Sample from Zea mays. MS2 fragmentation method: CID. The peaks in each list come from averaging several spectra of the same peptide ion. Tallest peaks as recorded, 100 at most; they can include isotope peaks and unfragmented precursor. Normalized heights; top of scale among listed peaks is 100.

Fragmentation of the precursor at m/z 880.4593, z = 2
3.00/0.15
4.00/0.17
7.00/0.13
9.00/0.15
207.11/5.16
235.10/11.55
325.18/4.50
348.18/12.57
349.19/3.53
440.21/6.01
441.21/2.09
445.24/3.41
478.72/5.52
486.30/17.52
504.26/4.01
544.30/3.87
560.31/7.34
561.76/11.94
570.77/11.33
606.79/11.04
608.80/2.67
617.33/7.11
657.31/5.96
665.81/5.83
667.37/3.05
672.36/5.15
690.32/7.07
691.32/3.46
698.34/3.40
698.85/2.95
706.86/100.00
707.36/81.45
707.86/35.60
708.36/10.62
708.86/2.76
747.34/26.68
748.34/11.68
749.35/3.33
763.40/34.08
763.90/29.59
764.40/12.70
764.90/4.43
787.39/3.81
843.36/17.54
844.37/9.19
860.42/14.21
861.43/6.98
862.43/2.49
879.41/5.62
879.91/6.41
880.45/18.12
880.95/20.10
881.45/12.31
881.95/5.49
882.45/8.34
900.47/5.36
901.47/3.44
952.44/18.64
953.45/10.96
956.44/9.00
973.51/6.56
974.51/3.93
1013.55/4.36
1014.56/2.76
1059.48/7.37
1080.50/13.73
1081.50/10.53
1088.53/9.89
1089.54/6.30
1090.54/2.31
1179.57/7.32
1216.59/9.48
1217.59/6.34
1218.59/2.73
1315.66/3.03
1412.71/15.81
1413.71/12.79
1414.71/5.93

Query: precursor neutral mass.
Multiplying (m/z − 1.00728) by 2 gives a neutral mass of 1758.904 Da.

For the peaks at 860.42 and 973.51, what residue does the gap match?
Spacing 113.09 -> leucine or isoleucine (L/I), residue mass 113.08.

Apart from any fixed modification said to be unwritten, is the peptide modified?
No, none.

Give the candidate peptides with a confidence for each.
{"AYLPVQDLLGGEEIDK": "firm"}

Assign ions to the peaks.
| m/z | ion |
|---|---|
| 706.86 | y(13)(2+) |
| 707.36 | y(13)(2+) M+1 |
| 707.86 | y(13)(2+) M+2 |
| 763.40 | y(14)(2+) |
| 763.90 | y(14)(2+) M+1 |
| 747.34 | y(7) |
| 880.95 | p(2+) M+1 |
| 880.45 | p(2+) |
| 1412.71 | y(13) |
| 860.42 | y(8) |
| 1413.71 | y(13) M+1 |
| 764.40 | y(14)(2+) M+2 |
| 348.18 | b(3) |
| 881.45 | p(2+) M+2 |
| 748.34 | y(7) M+1 |
| 235.10 | b(2) |
| 708.36 | y(13)(2+) M+3 |
| 1088.53 | y(10) |
| 1216.59 | y(11) |
| 690.32 | y(6) |
| 861.43 | y(8) M+1 |
| 973.51 | y(9) |
| 1217.59 | y(11) M+1 |
| 1089.54 | y(10) M+1 |
| 440.21 | int(PVQD) |
| 1414.71 | y(13) M+2 |
| 881.95 | p(2+) M+3 |
| 900.47 | b(8) |
| 207.11 | a(2) |
| 672.36 | b(6) |
| 325.18 | int(PVQ) |
| 764.90 | y(14)(2+) M+3 |
| 1013.55 | b(9) |
| 504.26 | y(4) |
| 974.51 | y(9) M+1 |
| 544.30 | b(5) |
| 787.39 | b(7) |
| 349.19 | b(3) M+1 |
| 691.32 | y(6) M+1 |
| 901.47 | b(8) M+1 |
| 445.24 | b(4) |
| 698.34 | y(13)-NH3(2+) |
| 749.35 | y(7) M+2 |
| 1315.66 | y(12) |
| 698.85 | y(13)-NH3(2+) M+1 |
| 1014.56 | b(9) M+1 |
| 1218.59 | y(11) M+2 |
| 608.80 | y(11)(2+) |
| 862.43 | y(8) M+2 |
| 1090.54 | y(10) M+2 |
| 441.21 | int(PVQD) M+1 |

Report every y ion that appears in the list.
y4, y6, y7, y8, y9, y10, y11, y12, y13 and y14.

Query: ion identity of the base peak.
What appears at m/z 706.86 is y(13)(2+), namely the last 13 residues (PVQDLLGGEEIDK), charge 2+.

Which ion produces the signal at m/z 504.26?
m/z 504.26, ion y(4), the last 4 residues (EIDK), charge 1+.